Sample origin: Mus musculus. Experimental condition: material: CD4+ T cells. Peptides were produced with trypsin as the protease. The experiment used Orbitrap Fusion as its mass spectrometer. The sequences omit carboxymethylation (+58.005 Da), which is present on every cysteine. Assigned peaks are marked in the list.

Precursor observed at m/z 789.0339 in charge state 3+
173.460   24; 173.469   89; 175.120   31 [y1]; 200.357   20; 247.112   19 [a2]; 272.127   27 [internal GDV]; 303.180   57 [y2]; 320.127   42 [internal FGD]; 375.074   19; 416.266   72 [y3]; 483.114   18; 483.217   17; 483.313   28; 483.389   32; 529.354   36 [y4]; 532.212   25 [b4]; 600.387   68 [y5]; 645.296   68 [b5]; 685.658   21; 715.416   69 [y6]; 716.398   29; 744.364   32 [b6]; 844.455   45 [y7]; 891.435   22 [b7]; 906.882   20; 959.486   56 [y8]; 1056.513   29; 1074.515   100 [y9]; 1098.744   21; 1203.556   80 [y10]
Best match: CLEQLVFGDVEDDEDALLQR (99%)
Chemical formula: C100H157N25O39S; Precursor mass error: +0.3 ppm; Share of listed intensity explained: 70%; Protein match: U3 small nucleolar RNA-associated protein 18 homolog (Utp18, Q5SSI6); Protein positions: 84-103; Precursor neutral mass: 2364.080 Da